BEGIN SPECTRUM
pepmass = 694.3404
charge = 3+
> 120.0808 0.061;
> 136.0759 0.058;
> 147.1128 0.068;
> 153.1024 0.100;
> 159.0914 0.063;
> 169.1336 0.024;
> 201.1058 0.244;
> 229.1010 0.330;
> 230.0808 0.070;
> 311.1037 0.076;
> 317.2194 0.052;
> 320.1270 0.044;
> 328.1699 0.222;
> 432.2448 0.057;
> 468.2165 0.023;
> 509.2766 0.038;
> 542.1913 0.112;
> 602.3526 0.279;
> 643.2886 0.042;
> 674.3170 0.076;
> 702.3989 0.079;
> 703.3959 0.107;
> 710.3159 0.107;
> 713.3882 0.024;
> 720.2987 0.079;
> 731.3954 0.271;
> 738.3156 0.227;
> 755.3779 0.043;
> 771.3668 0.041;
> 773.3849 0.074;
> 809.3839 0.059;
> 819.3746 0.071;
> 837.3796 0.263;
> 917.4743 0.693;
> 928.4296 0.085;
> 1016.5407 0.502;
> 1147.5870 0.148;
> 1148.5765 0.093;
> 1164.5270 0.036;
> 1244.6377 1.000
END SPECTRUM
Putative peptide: YM(ox)SSGPVVPMVWEGLN(deam)AVK
Confidence: very high
Error: -0.8 ppm
Intensity explained: 86%
Peak annotations: imm(Y) (136.0759) | y1+ (147.1128) | imm(W) (159.0914) | int(PM-CO) (201.1058) | int(PM) (229.1010) | b2+ (311.1037) | y3+ (317.2194) | int(VPM) (328.1699) | y4+ (432.2448) | b5+ (542.1913) | y6+ (602.3526) | int(PMVWE) (643.2886) | b7-CH4SO+ (674.3170) | a7+ (710.3159) | y7-H2O+ (713.3882) | b7-H2O+ (720.2987) | y7+ (731.3954) | b7+ (738.3156) | b8-CH4SO+ (773.3849) | a8+ (809.3839) | b8-H2O+ (819.3746) | b8+ (837.3796) | y8+ (917.4743) | y9+ (1016.5407) | y10+ (1147.5870) | y11+ (1244.6377)

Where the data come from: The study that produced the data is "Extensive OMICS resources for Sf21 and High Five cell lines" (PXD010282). The study covers Spodoptera frugiperda and Trichoplusia ni. Experimental condition: strain: High Five; material: cells; extract: tryptic peptides, high pH reversed-phase prefractionated; method: MaxQuant Andromeda peak list, HCD FTMS. Digest: trypsin. Multiply charged fragments may be listed at their singly charged m/z, since the data were charge-deconvoluted.